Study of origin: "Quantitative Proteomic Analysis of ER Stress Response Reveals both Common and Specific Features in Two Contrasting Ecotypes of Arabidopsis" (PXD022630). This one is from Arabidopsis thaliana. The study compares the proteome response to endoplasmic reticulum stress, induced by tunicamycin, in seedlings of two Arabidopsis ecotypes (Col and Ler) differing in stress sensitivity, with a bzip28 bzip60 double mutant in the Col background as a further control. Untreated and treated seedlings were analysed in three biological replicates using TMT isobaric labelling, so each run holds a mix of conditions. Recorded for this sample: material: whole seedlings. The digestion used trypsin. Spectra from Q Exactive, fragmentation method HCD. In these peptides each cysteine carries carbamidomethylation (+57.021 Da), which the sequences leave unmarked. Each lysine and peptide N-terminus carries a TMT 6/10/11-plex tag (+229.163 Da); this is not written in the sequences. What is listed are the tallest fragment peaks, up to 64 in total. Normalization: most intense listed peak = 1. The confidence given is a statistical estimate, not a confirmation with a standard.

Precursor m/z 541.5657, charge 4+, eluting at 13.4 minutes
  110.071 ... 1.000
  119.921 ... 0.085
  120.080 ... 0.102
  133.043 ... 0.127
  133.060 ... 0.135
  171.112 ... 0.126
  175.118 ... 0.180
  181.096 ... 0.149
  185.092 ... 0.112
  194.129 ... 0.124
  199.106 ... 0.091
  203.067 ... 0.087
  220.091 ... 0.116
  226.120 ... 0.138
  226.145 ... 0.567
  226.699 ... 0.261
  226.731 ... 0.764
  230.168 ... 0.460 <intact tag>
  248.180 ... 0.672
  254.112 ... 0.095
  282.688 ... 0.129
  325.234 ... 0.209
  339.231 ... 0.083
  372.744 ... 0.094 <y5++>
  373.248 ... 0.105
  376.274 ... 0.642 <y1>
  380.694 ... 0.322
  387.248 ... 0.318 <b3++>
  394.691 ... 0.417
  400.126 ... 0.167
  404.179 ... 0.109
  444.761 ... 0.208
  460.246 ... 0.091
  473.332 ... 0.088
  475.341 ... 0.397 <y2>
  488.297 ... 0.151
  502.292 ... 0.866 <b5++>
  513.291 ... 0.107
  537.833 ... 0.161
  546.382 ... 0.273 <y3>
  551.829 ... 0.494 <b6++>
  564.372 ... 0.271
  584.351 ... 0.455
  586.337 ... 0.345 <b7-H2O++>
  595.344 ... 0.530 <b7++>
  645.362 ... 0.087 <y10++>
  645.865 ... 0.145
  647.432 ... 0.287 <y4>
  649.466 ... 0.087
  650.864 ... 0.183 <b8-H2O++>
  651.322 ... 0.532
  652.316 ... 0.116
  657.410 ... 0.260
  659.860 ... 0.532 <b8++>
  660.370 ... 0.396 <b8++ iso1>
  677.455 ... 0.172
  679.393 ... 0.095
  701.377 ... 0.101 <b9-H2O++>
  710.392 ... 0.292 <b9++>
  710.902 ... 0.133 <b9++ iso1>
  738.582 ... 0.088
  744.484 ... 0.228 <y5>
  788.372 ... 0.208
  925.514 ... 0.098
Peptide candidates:
  KADTEVSETPTAVK, 0.99
Modified residues: only the fixed ones; Molecular formula: C86[13C]12H166N19[15N]3O31; Theoretical neutral mass: 2162.2403 Da; Error: -3.0 ppm; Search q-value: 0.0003; Precursor neutral mass: 2162.234 Da